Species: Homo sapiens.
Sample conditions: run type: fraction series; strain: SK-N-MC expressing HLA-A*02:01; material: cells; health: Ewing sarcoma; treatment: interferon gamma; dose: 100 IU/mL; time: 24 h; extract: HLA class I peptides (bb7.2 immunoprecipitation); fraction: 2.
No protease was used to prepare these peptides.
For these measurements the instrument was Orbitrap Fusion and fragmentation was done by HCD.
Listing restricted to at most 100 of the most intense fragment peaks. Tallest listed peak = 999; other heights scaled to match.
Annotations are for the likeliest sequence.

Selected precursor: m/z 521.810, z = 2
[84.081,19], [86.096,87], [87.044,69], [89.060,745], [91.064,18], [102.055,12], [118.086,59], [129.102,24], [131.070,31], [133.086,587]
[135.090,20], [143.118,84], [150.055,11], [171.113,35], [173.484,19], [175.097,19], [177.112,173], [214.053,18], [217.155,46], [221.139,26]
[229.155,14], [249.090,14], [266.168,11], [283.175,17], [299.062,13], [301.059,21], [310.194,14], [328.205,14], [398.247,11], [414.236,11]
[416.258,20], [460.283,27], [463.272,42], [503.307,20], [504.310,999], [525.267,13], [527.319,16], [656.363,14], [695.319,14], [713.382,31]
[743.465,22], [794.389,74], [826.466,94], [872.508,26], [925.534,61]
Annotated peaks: 118.086 -> y1 +V | 217.155 -> y2 +V | 743.465 -> y7 | 872.508 -> y8 +E | 171.113 -> b2 +GL | 713.382 -> b7 | 826.466 -> b8 +I | 925.534 -> b9 +V | 463.272 -> b9++ | 143.118 -> a2 | 84.081 -> Imm-K-NH3 | 86.096 -> Imm-L/I | 102.055 -> Imm-E
Potential peptides:
1. GLEDGKLIVV - 0.98
Modified residues: none
Share of listed intensity explained: 17%
Backbone bonds with an ion: 5 of 9
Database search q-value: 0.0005
Neutral mass: 1041.605 Da